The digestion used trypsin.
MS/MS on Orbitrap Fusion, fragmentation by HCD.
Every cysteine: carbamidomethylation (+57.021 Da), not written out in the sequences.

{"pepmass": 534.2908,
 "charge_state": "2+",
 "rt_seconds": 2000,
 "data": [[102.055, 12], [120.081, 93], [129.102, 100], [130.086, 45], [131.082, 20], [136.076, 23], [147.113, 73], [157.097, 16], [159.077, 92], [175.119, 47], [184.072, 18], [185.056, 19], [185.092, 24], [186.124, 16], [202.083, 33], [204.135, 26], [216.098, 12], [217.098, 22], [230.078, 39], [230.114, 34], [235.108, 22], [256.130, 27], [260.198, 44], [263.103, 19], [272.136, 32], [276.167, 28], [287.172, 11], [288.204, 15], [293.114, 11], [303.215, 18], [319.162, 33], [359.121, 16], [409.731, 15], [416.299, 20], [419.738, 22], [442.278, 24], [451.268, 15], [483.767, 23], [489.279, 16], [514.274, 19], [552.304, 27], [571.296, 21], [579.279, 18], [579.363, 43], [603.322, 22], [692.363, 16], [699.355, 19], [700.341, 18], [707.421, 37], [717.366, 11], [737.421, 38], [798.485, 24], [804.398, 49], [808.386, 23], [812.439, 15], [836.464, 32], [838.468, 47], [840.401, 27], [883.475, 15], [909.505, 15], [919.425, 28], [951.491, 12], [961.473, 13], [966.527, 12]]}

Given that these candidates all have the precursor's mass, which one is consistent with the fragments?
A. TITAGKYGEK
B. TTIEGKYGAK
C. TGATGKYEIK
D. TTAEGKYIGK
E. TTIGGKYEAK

Chosen: C (TGATGKYEIK). Matched b and y ions stand at 3 for A, 3 for B, 12 for C, 4 for D and 3 for E.

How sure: 99%
Peak labels: 102.055 -> imm(E); 129.102 -> y1-H2O; 130.086 -> y1-NH3; 131.082 -> a2; 136.076 -> imm(Y); 147.113 -> y1; 159.077 -> b2; 230.114 -> b3; 260.198 -> y2; 287.172 -> int TGK; 419.738 -> y7^2; 483.767 -> y9^2; 552.304 -> y4; 737.421 -> y6; 808.386 -> b8; 838.468 -> y7; 909.505 -> y8; 966.527 -> y9
Apparently also in the isolation window: NDEQYLRK, charge 2, m/z 533.27; its peaks: 230.078 -> b2; 303.215 -> y2; 359.121 -> b3; 416.299 -> y3; 579.363 -> y4; 707.421 -> y5; 836.464 -> y6; 919.425 -> b7; 951.491 -> y7